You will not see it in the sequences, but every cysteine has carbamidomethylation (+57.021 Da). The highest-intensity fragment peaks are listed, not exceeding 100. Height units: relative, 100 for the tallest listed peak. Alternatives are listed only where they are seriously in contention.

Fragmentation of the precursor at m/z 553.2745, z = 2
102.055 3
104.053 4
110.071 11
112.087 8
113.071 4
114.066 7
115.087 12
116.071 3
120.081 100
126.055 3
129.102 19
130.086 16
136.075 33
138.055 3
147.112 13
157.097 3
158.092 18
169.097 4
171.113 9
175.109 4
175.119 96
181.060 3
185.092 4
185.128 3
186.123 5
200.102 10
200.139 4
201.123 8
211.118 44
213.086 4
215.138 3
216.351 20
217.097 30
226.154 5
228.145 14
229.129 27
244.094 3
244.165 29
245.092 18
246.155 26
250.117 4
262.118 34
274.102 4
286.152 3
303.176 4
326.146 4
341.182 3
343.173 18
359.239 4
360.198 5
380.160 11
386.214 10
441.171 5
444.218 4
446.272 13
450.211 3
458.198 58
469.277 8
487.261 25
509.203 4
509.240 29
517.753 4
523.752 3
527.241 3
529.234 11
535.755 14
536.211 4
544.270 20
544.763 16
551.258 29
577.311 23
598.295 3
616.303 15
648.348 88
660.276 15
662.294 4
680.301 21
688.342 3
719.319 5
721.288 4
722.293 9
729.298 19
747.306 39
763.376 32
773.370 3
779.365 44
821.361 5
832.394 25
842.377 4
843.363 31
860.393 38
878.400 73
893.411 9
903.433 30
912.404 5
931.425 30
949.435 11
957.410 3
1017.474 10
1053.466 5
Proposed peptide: ARDDAMSLAR (firm)
PTMs: none
Molecular formula: C43H76N16O16S
Share of listed intensity explained: 56%
Bond coverage: 9 of 9
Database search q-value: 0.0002
Assigned peaks:
m/z 175.119: y1
m/z 648.348: y6
m/z 878.400: y8
m/z 458.198: b4
m/z 211.118: b2-NH3
m/z 747.306: b7
m/z 860.393: b8
m/z 763.376: y7
m/z 843.363: b8-NH3
m/z 931.425: b9
m/z 903.433: a9
m/z 509.240: y9-NH3^2
m/z 229.129: y2-NH3
m/z 246.155: y2
m/z 832.394: a8
m/z 577.311: y5
m/z 544.270: p-H2O^2
m/z 729.298: b7-H2O
m/z 343.173: b3
m/z 158.092: y1-NH3
m/z 544.763: p-NH3^2
m/z 660.276: b6
m/z 228.145: b2
m/z 446.272: y4
m/z 529.234: b5
m/z 1017.474: y9-NH3
m/z 112.087: Imm-R-NH3
m/z 201.123: int. SL
m/z 441.171: b4-NH3
m/z 517.753: y9^2
m/z 326.146: b3-NH3
m/z 842.377: b8-H2O
m/z 359.239: y3
m/z 104.053: Imm-M
m/z 185.128: int. LA

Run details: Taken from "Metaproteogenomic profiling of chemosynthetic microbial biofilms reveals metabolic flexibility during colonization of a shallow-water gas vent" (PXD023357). Conditions of this sample: organism: microbial mat metagenome (Epsilon- and Gammaproteobacteria); material: filamentous microbial biofilm; setting: shallow-water marine gas vent, about 3 m depth; extract: total protein, Laemmli buffer and urea, in-gel trypsin digest; method: label-free nanoLC-MS/MS, C18, Q Exactive HF, data-dependent acquisition. Proteins were proteolysed with trypsin.